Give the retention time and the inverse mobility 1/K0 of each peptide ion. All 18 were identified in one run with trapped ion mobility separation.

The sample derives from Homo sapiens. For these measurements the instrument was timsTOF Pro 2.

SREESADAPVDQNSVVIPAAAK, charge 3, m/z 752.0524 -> 1/K0 0.947, RT 55.0 min
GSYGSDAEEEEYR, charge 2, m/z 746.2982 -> 1/K0 1.020, RT 36.4 min
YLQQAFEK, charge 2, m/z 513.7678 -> 1/K0 0.894, RT 43.3 min
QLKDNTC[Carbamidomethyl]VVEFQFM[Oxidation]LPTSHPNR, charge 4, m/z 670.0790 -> 1/K0 0.964, RT 72.0 min
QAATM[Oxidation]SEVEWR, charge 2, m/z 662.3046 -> 1/K0 0.968, RT 42.5 min
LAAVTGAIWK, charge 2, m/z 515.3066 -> 1/K0 0.866, RT 63.2 min
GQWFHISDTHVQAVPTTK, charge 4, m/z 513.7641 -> 1/K0 0.911, RT 60.0 min
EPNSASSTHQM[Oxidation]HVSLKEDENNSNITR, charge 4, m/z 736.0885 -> 1/K0 0.994, RT 31.8 min
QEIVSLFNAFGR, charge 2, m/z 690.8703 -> 1/K0 1.003, RT 87.8 min
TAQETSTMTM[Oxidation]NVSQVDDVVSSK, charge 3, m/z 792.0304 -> 1/K0 0.979, RT 60.9 min
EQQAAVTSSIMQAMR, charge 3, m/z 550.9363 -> 1/K0 0.902, RT 67.9 min
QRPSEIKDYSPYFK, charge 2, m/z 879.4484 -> 1/K0 1.115, RT 48.9 min
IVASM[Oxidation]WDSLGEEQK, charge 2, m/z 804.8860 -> 1/K0 1.070, RT 60.3 min
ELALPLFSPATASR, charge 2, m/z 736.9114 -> 1/K0 1.024, RT 86.4 min
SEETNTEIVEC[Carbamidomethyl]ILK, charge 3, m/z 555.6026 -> 1/K0 0.818, RT 75.0 min
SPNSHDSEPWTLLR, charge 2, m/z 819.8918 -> 1/K0 1.080, RT 62.1 min
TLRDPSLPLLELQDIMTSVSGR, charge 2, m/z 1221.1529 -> 1/K0 1.369, RT 102.7 min
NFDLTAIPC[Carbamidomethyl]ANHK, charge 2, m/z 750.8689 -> 1/K0 1.059, RT 60.3 min